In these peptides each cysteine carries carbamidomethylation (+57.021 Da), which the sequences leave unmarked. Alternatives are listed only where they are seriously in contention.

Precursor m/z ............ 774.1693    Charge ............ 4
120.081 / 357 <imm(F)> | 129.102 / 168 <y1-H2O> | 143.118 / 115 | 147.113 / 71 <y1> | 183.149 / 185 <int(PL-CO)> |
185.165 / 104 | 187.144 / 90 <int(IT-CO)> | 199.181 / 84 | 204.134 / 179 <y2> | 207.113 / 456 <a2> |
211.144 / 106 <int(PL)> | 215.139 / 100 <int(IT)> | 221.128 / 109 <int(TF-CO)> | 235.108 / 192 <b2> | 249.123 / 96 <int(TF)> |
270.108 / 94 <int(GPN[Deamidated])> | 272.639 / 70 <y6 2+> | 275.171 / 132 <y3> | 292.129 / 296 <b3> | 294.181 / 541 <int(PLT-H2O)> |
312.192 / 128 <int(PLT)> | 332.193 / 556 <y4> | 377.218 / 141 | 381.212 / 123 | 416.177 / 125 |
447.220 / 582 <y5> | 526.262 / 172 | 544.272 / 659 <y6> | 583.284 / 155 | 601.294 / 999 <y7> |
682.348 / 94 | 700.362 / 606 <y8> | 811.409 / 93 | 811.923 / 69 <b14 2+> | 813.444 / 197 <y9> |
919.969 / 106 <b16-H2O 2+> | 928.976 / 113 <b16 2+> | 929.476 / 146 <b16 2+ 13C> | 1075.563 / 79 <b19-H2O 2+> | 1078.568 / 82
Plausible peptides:
1. SFGIEDKDKQIITFFSPLTILVGPN[Deamidated]GAGK, probable
Modified residues: deamidation on N25
Chemical formula: C143H225N33O43
Calculated mass: 3092.6434 Da
Precursor mass error: +1.5 ppm
Backbone bonds with an ion: 13 of 28
Order taken from the database: S1-F2, I4-F14, F15-S16, P17-I20

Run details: This sample is of Homo sapiens origin. Proteome profiling of primary human dermal fibroblasts and endothelial cells stimulated with interleukin 1-beta, fractionated into secreted, cytoplasmic and nuclear proteins, to define cell type-specific inflammatory signatures. This dataset holds the nuclear protein fraction of stimulated fibroblasts only. Sample conditions: material: fibroblast cells; treatment: interleukin 1-beta; extract: nuclear protein fraction; method: data-dependent LC-MS/MS, Q Exactive, label-free. The digest was prepared with trypsin. Precursor fragmentation: HCD.